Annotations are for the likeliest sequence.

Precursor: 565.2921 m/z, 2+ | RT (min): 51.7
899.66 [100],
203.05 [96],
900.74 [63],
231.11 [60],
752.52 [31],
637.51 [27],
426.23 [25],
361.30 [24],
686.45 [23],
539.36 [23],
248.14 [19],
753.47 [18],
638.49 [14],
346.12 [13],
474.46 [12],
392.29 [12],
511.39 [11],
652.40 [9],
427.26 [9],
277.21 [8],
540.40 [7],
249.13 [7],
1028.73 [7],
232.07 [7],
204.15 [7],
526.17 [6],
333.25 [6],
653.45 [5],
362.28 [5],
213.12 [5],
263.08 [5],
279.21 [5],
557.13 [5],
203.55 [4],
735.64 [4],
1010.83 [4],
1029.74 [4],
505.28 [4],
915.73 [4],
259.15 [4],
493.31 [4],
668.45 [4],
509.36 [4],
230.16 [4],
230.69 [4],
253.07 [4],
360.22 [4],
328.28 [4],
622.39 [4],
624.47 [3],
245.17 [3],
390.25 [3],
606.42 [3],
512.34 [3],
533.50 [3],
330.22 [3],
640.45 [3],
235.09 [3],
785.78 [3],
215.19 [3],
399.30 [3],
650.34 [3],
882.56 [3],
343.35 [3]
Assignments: 203.05: a2; 213.12: b2-H2O; 230.16: y2-H2O; 231.11: b2; 248.14: y2; 343.35: y3-H2O; 360.22: b3-H2O; 361.30: y3; 362.28: y3+i; 474.46: y4; 493.31: b4; 637.51: y5; 638.49: y5+i; 752.52: y6; 753.47: y6+i; 899.66: y7; 900.74: y7+i; 1028.73: y8; 1029.74: y8+i
Best candidate: TEFDYLITK
Match confidence: 0.99
Modified residues: none
Molecular formula: C53H80N10O17
Calculated monoisotopic mass: 1128.5703 Da
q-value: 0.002
Measured neutral mass: 1128.570 Da
Order not shown by the fragments: T8-K9

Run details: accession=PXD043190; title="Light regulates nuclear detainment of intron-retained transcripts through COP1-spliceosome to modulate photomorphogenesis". Derived from Arabidopsis thaliana. Enzyme: trypsin. Spectra were recorded on Orbitrap Fusion using HCD fragmentation. Fragments were measured at unit resolution, so match them within 0.5 m/z.